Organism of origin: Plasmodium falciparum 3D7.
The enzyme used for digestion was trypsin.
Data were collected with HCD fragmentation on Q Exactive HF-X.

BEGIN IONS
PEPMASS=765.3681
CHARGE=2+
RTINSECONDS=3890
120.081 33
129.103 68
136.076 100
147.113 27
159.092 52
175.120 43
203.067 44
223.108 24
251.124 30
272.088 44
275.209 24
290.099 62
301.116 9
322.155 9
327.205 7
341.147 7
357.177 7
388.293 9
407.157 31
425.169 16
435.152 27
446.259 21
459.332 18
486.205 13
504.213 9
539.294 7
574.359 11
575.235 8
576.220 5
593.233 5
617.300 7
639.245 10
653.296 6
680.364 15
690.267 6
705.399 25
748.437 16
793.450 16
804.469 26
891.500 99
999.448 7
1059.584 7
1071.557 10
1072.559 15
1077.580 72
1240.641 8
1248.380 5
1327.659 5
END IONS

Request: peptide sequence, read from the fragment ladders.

Precursor (2+) at m/z 765.3681: neutral mass 1528.722 Da.

Stepping through the y ions from the C-terminus, beginning from water plus a proton (19.018):
y1 147.113: +128.095 = K
y2 275.209: +128.096 = K
y3 388.293: +113.084 = L/I
y4 459.332: +71.039 = A
y5 574.359: +115.027 = D
y6 705.399: +131.040 = M
y7 804.469: +99.070 = V
y8 891.500: +87.031 = S
y9 1077.580: +186.080 = W
y10 1240.641: +163.061 = Y
The last y ion falls 289.09 short of MH+, which corresponds to maybe C + W; order not shown

The b-ion series, read from the N-terminus, with a start of 1.007 (one proton):
b2 203.067: +202.060 = maybe A + M, or C + V, or D + S; order not shown
b3 290.099: +87.032 = S
b5 639.245: +349.146 = maybe W + Y; order not shown

These steps get as far as [gap 202.060]SYWSVMDALKK, leaving the gaps open. Each L may be isoleucine.

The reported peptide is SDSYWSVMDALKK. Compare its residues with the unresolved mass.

SD weighs 202.059, for the gap of 202.060.
The whole peptide comes to 1528.723 Da, against 1528.722 measured.

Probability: 0.99
Peak identities: y(1) (147.113), y(2) (275.209), y(3) (388.293), y(4) (459.332), y(5) (574.359), y(6) (705.399), y(7) (804.469), y(8) (891.500), y(9) (1077.580), y(9) 2+ (539.294), y(10) (1240.641), b(2) (203.067), b(3) (290.099), b(5) (639.245), y(1)-H2O (129.103), b(3)-H2O (272.088), b(4)-H2O (435.152), Imm-Y (136.076), Imm-W (159.092)